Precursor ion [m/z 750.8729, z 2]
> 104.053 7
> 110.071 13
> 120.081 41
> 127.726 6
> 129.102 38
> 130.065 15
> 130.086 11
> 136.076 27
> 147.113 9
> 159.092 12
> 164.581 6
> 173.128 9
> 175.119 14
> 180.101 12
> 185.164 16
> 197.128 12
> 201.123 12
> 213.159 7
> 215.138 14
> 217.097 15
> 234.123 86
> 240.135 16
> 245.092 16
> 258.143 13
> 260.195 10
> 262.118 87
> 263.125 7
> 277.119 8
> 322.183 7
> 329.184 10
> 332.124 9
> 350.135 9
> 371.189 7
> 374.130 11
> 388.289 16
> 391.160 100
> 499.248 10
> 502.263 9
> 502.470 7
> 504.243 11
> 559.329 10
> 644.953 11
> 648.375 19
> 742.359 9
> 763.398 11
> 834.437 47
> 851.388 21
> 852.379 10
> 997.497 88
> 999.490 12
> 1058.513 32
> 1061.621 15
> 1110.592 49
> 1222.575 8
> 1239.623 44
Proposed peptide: NFEIYADMEKLK (99%)
Mods: none | Elemental formula: C68H105N15O21S | Calculated mass: 1499.7330 Da | Mass error: -1.2 ppm | Matched intensity: 70% | Backbone bonds with an ion: 9 of 11 | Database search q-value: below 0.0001 | Neutral mass: 1499.731 Da
Identified fragments: 104.053 (Imm-M), 120.081 (Imm-F), 129.102 (y1-H2O+), 130.086 (y1-NH3+), 136.076 (Imm-Y), 147.113 (y1+), 234.123 (a2+), 240.135 (int EK-H2O), 245.092 (b2-NH3+), 258.143 (int EK), 260.195 (y2+), 262.118 (b2+), 277.119 (int FE), 350.135 (int YAD), 374.130 (b3-NH3+), 388.289 (y3+), 391.160 (b3+), 499.248 (y8++), 504.243 (b4+), 648.375 (y5+), 742.359 (precursor-NH3++), 763.398 (y6+), 834.437 (y7+), 997.497 (y8+), 1110.592 (y9+), 1239.623 (y10+)

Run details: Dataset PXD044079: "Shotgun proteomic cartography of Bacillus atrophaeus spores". Biological source: Bacillus atrophaeus ATCC 9372. Recorded for this sample: strain: ATCC 9372; material: spores; extract: SDS-PAGE single band, trypsin digest. Cleavage enzyme: trypsin. Mass spectrometer: Q Exactive HF.